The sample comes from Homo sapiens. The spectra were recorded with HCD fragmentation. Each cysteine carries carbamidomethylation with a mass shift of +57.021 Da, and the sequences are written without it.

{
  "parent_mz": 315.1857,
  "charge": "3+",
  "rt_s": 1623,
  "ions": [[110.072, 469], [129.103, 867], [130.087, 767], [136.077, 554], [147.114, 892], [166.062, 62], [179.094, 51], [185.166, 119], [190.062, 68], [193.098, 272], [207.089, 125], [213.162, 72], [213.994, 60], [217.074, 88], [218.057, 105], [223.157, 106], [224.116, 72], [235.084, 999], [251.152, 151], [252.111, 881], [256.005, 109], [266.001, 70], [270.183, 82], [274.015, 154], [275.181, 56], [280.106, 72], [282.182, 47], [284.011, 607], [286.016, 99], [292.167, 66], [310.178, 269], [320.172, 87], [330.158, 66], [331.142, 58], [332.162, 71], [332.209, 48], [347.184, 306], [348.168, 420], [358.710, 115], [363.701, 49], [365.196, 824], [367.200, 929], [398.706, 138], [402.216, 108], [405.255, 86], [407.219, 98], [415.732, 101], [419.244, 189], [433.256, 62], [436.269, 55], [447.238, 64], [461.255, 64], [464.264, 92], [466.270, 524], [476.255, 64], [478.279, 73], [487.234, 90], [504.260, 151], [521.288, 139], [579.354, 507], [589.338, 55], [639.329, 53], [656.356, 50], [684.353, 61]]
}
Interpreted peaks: [(147.114, "y1 +K"), (310.178, "y2 +Y"), (367.200, "y3 +G"), (466.270, "y4 +V"), (579.354, "y5 +L"), (358.710, "y6++ +H"), (415.732, "y7++ +N"), (365.196, "b3 +LNH"), (478.279, "b4 +L"), (129.103, "y1-H2O"), (130.087, "y1-NH3"), (292.167, "y2-H2O"), (407.219, "y7-NH3++"), (347.184, "b3-H2O"), (348.168, "b3-NH3"), (461.255, "b4-NH3"), (185.166, "LV-CO internal"), (213.162, "LV internal"), (223.157, "HL-CO internal"), (224.116, "NH-CO internal"), (251.152, "HL internal"), (252.111, "NH internal"), (270.183, "LVG internal"), (464.264, "NHLV internal"), (110.072, "H immonium"), (136.077, "Y immonium")]
Putative peptide: LNHLVGYK [very high, 99%]
Molecular formula: C44H70N12O11; Calculated mass: 942.5287 Da; Precursor error: +6.9 ppm; Backbone bonds with an ion: 7 of 7; Protein: Nucleotide triphosphate diphosphatase NUDT15 (NUDT15, Q9NV35); Taxon: Homo sapiens; Precursor neutral mass: 942.535 Da